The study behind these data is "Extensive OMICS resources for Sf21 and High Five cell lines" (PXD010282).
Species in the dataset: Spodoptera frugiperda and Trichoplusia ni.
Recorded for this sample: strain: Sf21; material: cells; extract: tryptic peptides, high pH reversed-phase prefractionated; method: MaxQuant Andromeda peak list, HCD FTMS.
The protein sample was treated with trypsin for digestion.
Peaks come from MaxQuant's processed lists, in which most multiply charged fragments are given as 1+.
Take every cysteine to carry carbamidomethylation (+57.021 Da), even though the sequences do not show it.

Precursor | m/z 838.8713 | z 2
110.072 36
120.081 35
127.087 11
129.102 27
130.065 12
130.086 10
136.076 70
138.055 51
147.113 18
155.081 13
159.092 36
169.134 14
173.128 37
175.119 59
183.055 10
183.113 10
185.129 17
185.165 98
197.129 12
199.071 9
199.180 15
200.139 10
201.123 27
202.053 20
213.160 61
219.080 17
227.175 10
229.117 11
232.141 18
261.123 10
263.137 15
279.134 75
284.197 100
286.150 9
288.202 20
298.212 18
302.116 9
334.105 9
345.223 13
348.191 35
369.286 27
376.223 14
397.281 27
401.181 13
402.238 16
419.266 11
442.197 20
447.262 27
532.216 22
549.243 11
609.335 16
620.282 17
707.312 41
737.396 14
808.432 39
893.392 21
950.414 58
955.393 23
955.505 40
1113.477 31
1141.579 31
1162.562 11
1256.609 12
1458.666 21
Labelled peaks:
- y(1) +R, 175.119
- y(2) +G, 232.141
- y(3) +L, 345.223
- y(5) +TY, 609.335
- y(6) +Q, 737.396
- y(7) +A, 808.432
- y(8) +F, 955.505
- y(9) +W, 1141.579
- y(10) +D, 1256.609
- y(12) +DS, 1458.666
- b(2) +AM[Oxidation], 219.080
- b(3) +D, 334.105
- b(2)-CH4SO, 155.081
- imm. F, 120.081
- imm. Y, 136.076
- imm. W, 159.092
Possible sequences:
* AM[Oxidation]DSDWFAQTYLGR (0.99)
Formula: C74H105N19O24S | Calculated monoisotopic mass: 1675.7301 Da | Error: -1.2 ppm | Share of listed intensity explained: 27% | Bonds covered: 11 of 13 | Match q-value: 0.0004 | Measured neutral mass: 1675.728 Da | Order taken from the database: A1-M2, T10-Y11